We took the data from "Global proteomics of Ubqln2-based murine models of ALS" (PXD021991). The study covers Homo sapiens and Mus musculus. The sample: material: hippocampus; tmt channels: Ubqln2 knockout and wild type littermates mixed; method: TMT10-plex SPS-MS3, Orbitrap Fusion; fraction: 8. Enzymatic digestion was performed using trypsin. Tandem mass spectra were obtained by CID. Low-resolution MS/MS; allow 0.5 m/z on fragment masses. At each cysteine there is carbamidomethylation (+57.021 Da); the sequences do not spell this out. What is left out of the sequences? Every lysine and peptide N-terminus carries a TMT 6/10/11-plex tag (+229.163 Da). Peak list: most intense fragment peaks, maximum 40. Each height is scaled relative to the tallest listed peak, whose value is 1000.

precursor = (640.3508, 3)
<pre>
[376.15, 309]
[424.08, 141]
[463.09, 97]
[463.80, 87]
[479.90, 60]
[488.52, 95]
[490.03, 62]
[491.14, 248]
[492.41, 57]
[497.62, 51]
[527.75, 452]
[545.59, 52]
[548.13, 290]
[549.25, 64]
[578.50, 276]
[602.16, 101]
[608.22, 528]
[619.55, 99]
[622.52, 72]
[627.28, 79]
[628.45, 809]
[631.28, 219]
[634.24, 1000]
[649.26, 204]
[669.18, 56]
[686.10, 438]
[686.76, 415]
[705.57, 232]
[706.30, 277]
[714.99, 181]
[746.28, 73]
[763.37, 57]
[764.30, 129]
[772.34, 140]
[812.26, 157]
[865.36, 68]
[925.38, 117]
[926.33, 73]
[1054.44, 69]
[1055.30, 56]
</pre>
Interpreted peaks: y1 +K (376.15); y2 +D (491.14); y3 +G (548.13); y4 +T (649.26); y5 +D (764.30); y6 +T (865.36); y7²⁺ +E (497.62); b4 (602.16); b6 +PL (812.26); b7 +L (925.38); b7²⁺ (463.09); b8 +E (1054.44); b8²⁺ (527.75); b9²⁺ +T (578.50); b11²⁺ +DT (686.10); b13²⁺ +GD (772.34); y4-H2O (631.28); y5-H2O (746.28); b13-H2O²⁺ (763.37); b12²⁺ or y11-H2O²⁺ (714.99); parent-H2O³⁺ (634.24); y3 isotope (549.25); b7 isotope (926.33); b8 isotope (1055.30)
Sequences that fit:
- GVSEPLLETDTGDK	confident
PTMs: only the fixed ones | Formula: C77[13C]8H141N17[15N]2O30 | Intensity explained: 61% | Measured neutral mass: 1918.031 Da | Residues whose order the peaks leave open: G1-E4, P5-L6